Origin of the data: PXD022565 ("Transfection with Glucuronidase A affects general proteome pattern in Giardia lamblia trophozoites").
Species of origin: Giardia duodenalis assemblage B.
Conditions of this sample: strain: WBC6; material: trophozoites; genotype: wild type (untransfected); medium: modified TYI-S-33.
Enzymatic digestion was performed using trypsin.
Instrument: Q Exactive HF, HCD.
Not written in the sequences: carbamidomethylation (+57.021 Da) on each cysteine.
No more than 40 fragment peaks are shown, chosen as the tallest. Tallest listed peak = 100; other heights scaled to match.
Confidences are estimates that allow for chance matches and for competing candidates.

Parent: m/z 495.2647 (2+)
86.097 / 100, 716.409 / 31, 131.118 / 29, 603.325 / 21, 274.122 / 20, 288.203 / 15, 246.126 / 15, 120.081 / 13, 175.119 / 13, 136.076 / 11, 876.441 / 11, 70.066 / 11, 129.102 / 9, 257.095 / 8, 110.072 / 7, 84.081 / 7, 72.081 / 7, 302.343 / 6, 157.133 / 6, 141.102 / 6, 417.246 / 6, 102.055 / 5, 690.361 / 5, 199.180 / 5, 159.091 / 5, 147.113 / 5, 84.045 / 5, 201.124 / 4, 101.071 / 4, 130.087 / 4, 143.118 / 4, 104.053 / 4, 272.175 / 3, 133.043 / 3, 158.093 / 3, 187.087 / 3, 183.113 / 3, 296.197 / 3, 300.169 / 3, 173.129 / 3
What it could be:
1. LCLWEIR (confident, 99%)
Mods: only the fixed ones; Chemical formula: C45H72N12O11S; Precursor mass error: -1.6 ppm; Backbone bonds with an ion: 6 of 6; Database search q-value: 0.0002; Protein: Cilia- and flagella-associated protein 52 (QR46_2393, A0A132NU91); Neutral mass: 988.515 Da
What each peak is: y1 at 175.119, y2 at 288.203, y3 at 417.246, y4 at 603.325, y5 at 716.409, y6 at 876.441, b2 at 274.122, y1-NH3 at 158.093, a2 at 246.126, int. LW-CO at 272.175, int. LW at 300.169, imm(E-H2O) at 84.045, imm(L/I) at 86.097, imm(E) at 102.055, imm(C(cam)) at 133.043, imm(W) at 159.091